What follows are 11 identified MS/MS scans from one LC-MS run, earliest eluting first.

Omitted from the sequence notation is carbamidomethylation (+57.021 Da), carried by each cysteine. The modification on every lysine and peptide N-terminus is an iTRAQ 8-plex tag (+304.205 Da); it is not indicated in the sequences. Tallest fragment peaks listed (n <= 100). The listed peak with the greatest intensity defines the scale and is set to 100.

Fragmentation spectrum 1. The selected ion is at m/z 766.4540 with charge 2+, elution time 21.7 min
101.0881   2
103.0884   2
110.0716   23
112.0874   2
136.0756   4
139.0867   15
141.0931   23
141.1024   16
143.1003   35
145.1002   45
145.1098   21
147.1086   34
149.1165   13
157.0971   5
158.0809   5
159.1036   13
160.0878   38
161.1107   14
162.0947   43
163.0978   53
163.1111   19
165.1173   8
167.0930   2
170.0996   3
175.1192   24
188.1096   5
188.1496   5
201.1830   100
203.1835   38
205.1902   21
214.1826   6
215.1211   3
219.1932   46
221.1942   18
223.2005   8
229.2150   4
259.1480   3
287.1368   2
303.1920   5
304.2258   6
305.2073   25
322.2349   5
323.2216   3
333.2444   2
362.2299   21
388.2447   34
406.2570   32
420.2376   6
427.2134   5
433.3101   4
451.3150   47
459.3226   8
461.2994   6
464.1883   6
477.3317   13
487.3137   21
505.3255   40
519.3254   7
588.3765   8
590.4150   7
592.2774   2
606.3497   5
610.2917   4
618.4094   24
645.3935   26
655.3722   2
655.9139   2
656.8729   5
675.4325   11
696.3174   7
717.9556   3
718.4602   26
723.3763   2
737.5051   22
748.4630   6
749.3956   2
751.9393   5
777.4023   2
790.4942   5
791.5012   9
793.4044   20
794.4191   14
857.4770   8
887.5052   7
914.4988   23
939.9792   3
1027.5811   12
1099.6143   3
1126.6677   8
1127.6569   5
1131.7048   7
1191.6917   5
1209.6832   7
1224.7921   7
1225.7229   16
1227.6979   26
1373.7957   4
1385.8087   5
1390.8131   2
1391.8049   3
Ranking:
1) TVIGPDGHK [very strong]
Modifications: only the fixed ones; Elemental formula: C54[13C]14H114N18[15N]2O19; Bonds covered: 7 of 8; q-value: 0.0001; Protein's organism: Homo sapiens
Fragment annotation:
451.32 → y1
505.33 → b2
406.26 → b1
645.39 → y3
618.41 → b3
914.50 → y6
110.07 → H immonium
487.31 → b2-H2O
477.33 → a2
1027.58 → y7
675.43 → b4
588.38 → y2
857.48 → y5
1126.67 → y8
590.42 → a3
887.51 → b6
420.24 → y5-H2O++

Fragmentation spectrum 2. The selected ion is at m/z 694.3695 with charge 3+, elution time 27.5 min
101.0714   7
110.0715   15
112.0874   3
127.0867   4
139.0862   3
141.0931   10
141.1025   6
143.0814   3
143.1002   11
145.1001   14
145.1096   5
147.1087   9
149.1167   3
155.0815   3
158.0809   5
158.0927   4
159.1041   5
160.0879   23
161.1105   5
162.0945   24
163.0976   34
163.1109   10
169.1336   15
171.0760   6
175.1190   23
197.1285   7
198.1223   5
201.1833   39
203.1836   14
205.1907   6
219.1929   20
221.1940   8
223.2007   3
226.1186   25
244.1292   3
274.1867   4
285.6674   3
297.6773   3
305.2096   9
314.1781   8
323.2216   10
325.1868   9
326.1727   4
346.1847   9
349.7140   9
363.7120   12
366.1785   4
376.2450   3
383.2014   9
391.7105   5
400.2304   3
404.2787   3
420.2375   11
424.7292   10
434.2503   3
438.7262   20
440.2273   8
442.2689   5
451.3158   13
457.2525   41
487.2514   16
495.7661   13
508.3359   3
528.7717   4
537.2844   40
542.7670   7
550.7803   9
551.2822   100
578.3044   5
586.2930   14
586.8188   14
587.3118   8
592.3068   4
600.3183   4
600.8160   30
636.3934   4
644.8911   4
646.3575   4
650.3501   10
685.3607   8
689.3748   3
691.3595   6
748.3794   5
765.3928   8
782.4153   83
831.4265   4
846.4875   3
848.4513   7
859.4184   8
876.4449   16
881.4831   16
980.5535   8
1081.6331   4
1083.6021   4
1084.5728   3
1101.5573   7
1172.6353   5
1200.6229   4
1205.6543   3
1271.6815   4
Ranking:
1) DRDGQPQVVPVEGPQR [very strong]
Modifications: only the fixed ones; Elemental formula: C81[13C]7H145N28[15N]O29; Bonds covered: 13 of 15; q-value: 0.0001; Protein's organism: Homo sapiens
Fragment annotation:
551.28 → b7++
782.42 → y7
457.25 → y4
600.82 → b8++
226.12 → QP internal
175.12 → y1
438.73 → b5++
876.44 → b5
487.25 → b6++
881.48 → y8
169.13 → VP-CO internal
586.29 → y5
420.24 → b1
650.35 → b9++
305.21 → whole tag
325.19 → PQV internal
346.18 → b3++
383.20 → y3-NH3
685.36 → y6
980.55 → y9
859.42 → b5-NH3
765.39 → y7-NH3
440.23 → y4-NH3
848.45 → a5
1101.56 → b7
101.07 → Q immonium
197.13 → VP internal
542.77 → b7-NH3++
691.36 → b3
748.38 → b4
1172.64 → a8
391.71 → y7++
198.12 → QP-CO internal
127.09 → GP-CO internal
366.18 → b4-NH3++
831.43 → y15++
592.31 → b8-NH3++
1200.62 → b8
158.09 → y1-NH3
326.17 → PVE internal
155.08 → GP internal
112.09 → R-NH3 immonium
1205.65 → y11
400.23 → y3

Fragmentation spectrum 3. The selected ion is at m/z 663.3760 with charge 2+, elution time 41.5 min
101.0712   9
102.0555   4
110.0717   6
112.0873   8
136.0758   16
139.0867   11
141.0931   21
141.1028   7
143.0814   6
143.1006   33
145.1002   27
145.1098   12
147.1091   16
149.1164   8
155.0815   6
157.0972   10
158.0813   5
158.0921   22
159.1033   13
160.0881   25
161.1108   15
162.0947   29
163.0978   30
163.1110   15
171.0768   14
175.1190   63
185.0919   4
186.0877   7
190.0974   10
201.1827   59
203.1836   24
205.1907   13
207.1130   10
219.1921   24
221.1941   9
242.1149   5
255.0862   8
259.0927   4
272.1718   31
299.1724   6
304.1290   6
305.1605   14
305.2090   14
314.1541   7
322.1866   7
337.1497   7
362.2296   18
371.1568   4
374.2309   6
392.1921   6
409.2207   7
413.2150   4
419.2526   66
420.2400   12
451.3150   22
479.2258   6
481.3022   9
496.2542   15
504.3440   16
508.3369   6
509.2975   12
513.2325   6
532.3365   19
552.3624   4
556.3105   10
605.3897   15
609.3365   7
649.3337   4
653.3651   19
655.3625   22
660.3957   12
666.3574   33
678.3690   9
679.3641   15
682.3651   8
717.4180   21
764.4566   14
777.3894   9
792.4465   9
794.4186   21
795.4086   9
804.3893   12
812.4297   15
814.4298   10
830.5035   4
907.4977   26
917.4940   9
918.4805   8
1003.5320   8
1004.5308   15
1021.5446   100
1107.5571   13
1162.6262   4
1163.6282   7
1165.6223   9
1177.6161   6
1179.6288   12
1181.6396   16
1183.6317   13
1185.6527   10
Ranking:
1) NLQGISSFR [very strong]
Modifications: only the fixed ones; Elemental formula: C51[13C]7H96N17[15N]O17; Bonds covered: 8 of 8; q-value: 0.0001; Protein's organism: Homo sapiens
Fragment annotation:
419.25 → b1
175.12 → y1
666.36 → y6
907.50 → y8
158.09 → y1-NH3
717.42 → b4
794.42 → y7
532.34 → b2
504.34 → a2
496.25 → y4
305.16 → y2-NH3
660.40 → b3
777.39 → y7-NH3
101.07 → Q immonium
112.09 → R-NH3 immonium
409.22 → y3
609.34 → y5
322.19 → y2
479.23 → y4-NH3
392.19 → y3-NH3
299.17 → LQG internal
649.33 → y6-NH3
830.50 → b5

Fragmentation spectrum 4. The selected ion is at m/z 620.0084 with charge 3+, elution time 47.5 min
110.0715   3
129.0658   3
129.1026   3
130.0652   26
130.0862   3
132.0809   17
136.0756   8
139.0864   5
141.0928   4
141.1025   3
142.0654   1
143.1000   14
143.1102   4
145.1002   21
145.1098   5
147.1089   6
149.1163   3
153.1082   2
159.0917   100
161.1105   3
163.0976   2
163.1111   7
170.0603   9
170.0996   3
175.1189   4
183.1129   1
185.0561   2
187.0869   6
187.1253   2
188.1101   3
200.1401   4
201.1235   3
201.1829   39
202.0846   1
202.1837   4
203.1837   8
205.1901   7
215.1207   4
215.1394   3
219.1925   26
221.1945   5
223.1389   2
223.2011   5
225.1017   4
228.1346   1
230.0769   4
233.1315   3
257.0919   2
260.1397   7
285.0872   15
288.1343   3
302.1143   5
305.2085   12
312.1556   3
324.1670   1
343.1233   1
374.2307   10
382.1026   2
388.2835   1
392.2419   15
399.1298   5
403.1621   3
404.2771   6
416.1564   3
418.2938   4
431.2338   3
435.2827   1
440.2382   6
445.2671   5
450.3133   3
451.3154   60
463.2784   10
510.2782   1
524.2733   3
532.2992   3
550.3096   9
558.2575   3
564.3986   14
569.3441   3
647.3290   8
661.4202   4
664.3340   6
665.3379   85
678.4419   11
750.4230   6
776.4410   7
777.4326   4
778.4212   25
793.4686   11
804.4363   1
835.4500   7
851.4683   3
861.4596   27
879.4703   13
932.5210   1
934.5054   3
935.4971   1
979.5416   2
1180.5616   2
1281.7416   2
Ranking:
1) SASDLTWDNLK [very strong]
Modifications: only the fixed ones; Elemental formula: C68[13C]14H132N20[15N]2O26; Bonds covered: 10 of 10; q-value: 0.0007; Protein's organism: Homo sapiens
Fragment annotation:
159.09 → W immonium
665.34 → b4
451.32 → y1
861.46 → b6-H2O
778.42 → b5
392.24 → b1
564.40 → y2
879.47 → b6
305.21 → whole tag
678.44 → y3
793.47 → y4
463.28 → b2
550.31 → b3
647.33 → b4-H2O
260.14 → TW-CO internal
776.44 → y4-NH3
750.42 → a5
302.11 → WD internal
445.27 → b2-H2O
661.42 → y3-NH3
200.14 → NL-CO internal
230.08 → DN internal
288.13 → TW internal
532.30 → b3-H2O
215.14 → LT internal
416.16 → WDN internal
851.47 → a6
979.54 → y5
1180.56 → b8
228.13 → NL internal
435.28 → a2

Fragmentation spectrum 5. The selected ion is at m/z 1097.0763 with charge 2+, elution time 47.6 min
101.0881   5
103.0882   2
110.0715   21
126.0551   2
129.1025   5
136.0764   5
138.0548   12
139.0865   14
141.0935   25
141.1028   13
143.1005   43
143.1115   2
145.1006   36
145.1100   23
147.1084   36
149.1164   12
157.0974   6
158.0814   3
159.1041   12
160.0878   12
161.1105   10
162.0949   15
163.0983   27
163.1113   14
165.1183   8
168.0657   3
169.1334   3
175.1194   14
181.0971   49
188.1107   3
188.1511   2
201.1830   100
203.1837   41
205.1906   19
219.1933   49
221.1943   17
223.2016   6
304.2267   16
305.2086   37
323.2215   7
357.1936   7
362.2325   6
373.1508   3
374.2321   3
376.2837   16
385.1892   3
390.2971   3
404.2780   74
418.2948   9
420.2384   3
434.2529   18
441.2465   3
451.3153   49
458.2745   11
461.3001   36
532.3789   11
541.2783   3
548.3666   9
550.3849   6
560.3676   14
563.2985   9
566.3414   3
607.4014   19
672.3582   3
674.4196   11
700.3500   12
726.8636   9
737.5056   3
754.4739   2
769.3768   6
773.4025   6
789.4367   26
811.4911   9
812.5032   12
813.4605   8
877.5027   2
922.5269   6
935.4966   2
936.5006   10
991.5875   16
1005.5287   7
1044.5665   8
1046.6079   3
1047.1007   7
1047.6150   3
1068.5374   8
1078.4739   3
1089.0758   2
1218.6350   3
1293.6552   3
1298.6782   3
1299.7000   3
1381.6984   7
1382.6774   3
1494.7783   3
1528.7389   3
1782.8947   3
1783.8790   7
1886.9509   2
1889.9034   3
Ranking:
1) EQHLYYQDQLLPVSR [strong]
Modifications: only the fixed ones; Elemental formula: C92[13C]7H153N26[15N]O29; Bonds covered: 7 of 14; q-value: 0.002
Fragment annotation:
305.21 → whole tag
110.07 → H immonium
434.25 → b1
175.12 → y1
812.50 → y7
458.27 → y4
1381.70 → y11
136.08 → Y immonium
441.25 → y4-NH3
1218.64 → y10
1494.78 → y12

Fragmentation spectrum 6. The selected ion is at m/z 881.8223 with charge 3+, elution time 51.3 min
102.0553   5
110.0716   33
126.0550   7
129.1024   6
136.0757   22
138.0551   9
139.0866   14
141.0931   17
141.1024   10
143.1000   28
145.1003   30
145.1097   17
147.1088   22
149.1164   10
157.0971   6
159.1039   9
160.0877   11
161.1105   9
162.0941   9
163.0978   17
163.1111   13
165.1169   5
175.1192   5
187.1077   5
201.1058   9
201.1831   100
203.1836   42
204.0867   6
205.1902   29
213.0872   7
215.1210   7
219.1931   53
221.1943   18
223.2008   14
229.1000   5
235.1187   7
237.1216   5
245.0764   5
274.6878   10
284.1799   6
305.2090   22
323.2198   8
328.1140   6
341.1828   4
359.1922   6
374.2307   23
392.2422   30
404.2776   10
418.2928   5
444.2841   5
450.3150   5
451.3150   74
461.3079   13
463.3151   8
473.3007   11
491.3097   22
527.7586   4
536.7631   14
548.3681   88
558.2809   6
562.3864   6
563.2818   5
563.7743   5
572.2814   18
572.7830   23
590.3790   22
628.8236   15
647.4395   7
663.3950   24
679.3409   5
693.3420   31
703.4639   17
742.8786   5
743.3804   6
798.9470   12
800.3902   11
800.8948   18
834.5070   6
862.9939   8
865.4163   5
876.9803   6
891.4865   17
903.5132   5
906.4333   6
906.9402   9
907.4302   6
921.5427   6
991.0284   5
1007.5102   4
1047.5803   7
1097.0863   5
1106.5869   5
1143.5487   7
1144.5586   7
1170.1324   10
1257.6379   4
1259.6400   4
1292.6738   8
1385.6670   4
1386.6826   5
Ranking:
1) SVVLMSHLGRPDGVPMPDK [strong]
Modifications: only the fixed ones; Elemental formula: C102[13C]14H195N31[15N]2O32S2; Bonds covered: 11 of 18; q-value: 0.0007; Protein's organism: Homo sapiens
Fragment annotation:
451.32 → y1
110.07 → H immonium
392.24 → b1
663.40 → y3
491.31 → b2
305.21 → whole tag
590.38 → b3
891.49 → y5
703.46 → b4
798.95 → b12++
473.30 → b2-H2O
463.32 → a2
1047.58 → y7
834.51 → b5
921.54 → b6
562.39 → a3
876.98 → b14++
1097.09 → b18++
903.51 → b6-H2O
991.03 → b16++
1259.64 → y9

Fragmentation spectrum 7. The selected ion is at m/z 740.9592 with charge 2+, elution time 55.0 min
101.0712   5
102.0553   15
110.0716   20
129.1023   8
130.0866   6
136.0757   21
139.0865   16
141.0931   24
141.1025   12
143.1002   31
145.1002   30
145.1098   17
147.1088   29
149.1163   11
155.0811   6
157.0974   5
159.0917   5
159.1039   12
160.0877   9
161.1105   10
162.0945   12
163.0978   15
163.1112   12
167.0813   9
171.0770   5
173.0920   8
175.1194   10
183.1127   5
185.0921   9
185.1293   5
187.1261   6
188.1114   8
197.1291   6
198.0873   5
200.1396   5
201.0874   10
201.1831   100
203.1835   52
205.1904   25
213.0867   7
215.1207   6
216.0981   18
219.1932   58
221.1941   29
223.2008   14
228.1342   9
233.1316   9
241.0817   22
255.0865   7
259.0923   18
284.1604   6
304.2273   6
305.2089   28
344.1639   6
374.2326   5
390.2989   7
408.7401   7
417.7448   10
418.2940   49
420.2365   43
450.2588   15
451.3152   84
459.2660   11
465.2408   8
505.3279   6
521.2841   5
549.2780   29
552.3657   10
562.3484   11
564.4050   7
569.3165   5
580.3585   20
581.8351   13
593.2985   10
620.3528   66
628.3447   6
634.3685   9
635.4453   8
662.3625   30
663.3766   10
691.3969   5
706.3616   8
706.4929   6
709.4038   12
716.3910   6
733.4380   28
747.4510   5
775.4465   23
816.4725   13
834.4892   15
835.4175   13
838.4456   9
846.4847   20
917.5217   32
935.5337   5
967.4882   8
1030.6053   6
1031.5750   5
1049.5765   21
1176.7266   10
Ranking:
1) DELLAAIK [very strong]
Modifications: only the fixed ones; Elemental formula: C53[13C]14H117N15[15N]2O19; Bonds covered: 7 of 7; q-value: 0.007; Protein's organism: Homo sapiens
Fragment annotation:
451.32 → y1
420.24 → b1
917.52 → b6
662.36 → b3
549.28 → b2
305.21 → whole tag
775.45 → b4
846.48 → b5
102.06 → E immonium
634.37 → a3
635.45 → y3
564.41 → y2
1030.61 → b7
747.45 → a4
521.28 → a2

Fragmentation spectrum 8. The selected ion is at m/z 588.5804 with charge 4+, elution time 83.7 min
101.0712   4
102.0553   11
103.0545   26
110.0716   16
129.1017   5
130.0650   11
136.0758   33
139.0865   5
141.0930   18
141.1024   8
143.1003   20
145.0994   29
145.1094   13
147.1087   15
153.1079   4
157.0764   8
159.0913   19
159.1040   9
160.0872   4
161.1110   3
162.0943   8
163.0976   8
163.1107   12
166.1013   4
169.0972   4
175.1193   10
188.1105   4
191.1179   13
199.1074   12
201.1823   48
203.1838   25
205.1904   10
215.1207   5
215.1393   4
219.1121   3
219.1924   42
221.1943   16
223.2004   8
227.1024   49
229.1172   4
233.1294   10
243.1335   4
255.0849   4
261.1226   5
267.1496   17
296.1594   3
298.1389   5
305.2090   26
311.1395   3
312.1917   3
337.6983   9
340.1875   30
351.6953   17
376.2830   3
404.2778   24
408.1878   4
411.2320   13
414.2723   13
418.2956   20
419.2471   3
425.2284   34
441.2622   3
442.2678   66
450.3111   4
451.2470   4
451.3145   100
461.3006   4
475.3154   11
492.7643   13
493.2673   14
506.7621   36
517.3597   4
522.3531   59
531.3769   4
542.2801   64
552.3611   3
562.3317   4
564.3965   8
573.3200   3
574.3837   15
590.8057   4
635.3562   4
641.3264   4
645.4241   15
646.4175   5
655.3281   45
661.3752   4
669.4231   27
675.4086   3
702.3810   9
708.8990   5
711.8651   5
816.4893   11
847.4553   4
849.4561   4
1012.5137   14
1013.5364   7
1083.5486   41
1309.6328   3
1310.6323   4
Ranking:
1) HPYFYAPELLFFAK [very strong]
Modifications: only the fixed ones; Elemental formula: C104[13C]14H167N23[15N]2O25; Bonds covered: 12 of 13; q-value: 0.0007; Protein's organism: Homo sapiens
Fragment annotation:
451.31 → y1
442.27 → b1
542.28 → b6++
522.35 → y2
227.10 → PE internal
655.33 → b8++
1083.55 → b6
506.76 → b5++
425.23 → b4++
136.08 → Y immonium
340.19 → PEL internal
669.42 → y3
305.21 → whole tag
351.70 → b3++
110.07 → H immonium
1012.51 → b5
414.27 → a1
191.12 → FA-CO internal
199.11 → PE-CO internal
816.49 → y4
102.06 → E immonium
233.13 → PY-CO internal
702.38 → b3
141.10 → AP-CO internal
261.12 → PY internal
711.87 → b9++
298.14 → APE internal
849.46 → b4
169.10 → AP internal
590.81 → b7++
1310.63 → b8 13C
243.13 → EL internal
408.19 → PYF internal
215.14 → EL-CO internal
1309.63 → b8
219.11 → FA internal
311.14 → YF internal

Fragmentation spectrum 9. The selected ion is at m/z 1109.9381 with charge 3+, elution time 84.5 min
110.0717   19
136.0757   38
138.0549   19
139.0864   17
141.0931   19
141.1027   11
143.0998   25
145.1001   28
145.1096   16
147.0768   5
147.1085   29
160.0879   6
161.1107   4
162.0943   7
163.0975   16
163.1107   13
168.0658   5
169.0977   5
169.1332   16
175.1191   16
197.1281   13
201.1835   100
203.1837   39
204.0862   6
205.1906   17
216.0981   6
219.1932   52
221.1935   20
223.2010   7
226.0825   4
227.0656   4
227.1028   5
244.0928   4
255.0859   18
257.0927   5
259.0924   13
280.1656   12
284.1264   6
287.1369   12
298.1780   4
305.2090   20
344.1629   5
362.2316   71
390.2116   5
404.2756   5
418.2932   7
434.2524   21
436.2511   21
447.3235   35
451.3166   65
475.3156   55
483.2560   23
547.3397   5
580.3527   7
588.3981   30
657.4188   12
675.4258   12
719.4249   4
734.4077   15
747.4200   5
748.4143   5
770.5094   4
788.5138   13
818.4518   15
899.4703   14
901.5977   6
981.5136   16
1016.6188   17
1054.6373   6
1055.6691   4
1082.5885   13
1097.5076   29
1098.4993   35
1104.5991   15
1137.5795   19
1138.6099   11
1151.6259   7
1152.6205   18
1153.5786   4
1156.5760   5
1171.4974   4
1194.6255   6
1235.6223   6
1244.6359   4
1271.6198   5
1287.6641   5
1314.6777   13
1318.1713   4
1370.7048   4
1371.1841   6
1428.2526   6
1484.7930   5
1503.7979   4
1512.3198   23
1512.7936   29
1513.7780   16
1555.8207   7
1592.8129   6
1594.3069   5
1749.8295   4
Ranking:
1) GIISILDEECLRPGEATDLTFLEK [very strong]
Modifications: only the fixed ones; Elemental formula: C133[13C]14H243N35[15N]2O47S; Bonds covered: 12 of 23; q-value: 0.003; Protein's organism: Homo sapiens
Fragment annotation:
362.23 → b1
451.32 → y1
475.32 → b2
447.32 → a2
588.40 → b3
305.21 → whole tag
1137.58 → b18++
1152.62 → y7-NH3
1016.62 → b7
788.51 → b5
675.43 → b4
657.42 → b4-H2O
580.35 → y2
1054.64 → y6
1235.62 → b20-H2O++
901.60 → b6
1156.58 → y17++
1370.70 → y21++
1318.17 → b21++
770.51 → b5-H2O
1244.64 → b20++

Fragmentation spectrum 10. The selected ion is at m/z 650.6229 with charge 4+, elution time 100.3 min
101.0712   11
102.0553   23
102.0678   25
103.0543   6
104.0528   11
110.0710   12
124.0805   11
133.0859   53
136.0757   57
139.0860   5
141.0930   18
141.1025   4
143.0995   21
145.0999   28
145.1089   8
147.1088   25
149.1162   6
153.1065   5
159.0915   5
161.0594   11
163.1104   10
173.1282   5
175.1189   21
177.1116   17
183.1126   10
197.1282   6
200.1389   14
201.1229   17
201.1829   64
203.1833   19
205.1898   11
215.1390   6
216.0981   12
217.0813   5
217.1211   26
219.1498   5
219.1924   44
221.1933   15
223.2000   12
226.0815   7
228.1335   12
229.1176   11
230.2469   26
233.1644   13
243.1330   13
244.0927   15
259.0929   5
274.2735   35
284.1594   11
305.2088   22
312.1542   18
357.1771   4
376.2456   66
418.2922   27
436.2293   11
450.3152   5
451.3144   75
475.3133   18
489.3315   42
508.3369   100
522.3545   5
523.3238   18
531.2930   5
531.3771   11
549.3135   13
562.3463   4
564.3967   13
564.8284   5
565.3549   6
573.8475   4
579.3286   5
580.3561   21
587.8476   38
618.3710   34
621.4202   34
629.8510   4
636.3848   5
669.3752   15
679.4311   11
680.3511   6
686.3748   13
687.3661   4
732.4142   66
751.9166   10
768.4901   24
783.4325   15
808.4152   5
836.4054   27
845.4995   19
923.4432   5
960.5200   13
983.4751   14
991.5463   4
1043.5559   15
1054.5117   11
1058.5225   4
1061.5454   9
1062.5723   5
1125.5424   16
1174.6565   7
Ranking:
1) AIENIDTLTNLESLFLGK [very strong]
Modifications: only the fixed ones; Elemental formula: C103[13C]14H195N27[15N]2O36; Bonds covered: 11 of 17; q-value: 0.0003; Protein's organism: Homo sapiens
Fragment annotation:
508.34 → y2
451.31 → y1
732.41 → b4
376.25 → b1
489.33 → b2
618.37 → b3
621.42 → y3
768.49 → y4
102.06 → E immonium
305.21 → whole tag
845.50 → b5
1043.56 → b7-H2O
960.52 → b6
1174.66 → b8
357.18 → IEN internal
991.55 → y15++
Probably co-isolated: AVMDDFAAFVEK (3+, m/z 651.02): b2 475.31, y2 580.36, b5 836.41, b6 983.48, b7 1054.51, b8 1125.54

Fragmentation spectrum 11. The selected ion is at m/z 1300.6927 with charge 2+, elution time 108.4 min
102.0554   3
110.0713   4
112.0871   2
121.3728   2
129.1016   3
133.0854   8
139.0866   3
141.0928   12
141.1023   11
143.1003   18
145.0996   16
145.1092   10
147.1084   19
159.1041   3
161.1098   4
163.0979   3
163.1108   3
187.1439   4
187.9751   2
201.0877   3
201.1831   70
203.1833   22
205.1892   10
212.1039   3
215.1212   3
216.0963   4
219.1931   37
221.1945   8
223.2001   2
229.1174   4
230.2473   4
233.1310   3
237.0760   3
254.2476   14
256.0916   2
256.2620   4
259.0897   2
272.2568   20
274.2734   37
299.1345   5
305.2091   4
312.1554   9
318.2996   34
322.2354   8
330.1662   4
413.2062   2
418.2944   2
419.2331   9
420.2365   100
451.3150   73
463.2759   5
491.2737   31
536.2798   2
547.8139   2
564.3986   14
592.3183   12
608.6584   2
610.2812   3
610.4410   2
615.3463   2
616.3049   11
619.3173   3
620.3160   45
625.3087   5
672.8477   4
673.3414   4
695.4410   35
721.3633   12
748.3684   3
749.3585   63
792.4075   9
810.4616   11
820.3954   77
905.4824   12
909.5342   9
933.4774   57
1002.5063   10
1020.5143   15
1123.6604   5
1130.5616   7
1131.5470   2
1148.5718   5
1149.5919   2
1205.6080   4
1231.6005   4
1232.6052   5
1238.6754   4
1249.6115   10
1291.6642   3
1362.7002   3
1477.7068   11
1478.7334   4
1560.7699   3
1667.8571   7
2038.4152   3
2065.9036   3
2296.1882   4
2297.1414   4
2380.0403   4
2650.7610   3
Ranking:
1) DAEEAISQTIDTIVDMIK [very strong]
Modifications: only the fixed ones; Elemental formula: C98[13C]14H190N26[15N]2O39S; Bonds covered: 16 of 17; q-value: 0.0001; Protein's organism: Homo sapiens
Fragment annotation:
420.24 → b1
820.40 → b5
451.32 → y1
749.36 → b4
933.48 → b6
620.32 → b3
695.44 → y3
491.27 → b2
1020.51 → b7
564.40 → y2
905.48 → a6
592.32 → a3
721.36 → a4
1477.71 → b11
810.46 → y4
1002.51 → b7-H2O
1249.61 → b9
909.53 → y5
312.16 → TID-H2O internal
1130.56 → b8-H2O
1123.66 → y7
1148.57 → b8
1232.61 → b9-H2O 13C
463.28 → a2
305.21 → whole tag
1238.68 → y8
1231.60 → b9-H2O
216.10 → SQ internal
330.17 → TID internal
229.12 → ID internal
1362.70 → b10
201.09 → AE internal
102.06 → E immonium
1560.77 → b12-H2O
1131.55 → b8-NH3
259.09 → EE internal

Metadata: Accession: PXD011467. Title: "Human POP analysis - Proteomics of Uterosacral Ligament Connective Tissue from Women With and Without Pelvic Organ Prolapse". The origin of the sample is Homo sapiens. The sample: material: uterosacral ligament connective tissue. The sample was digested using trypsin. Instrument used: Q Exactive.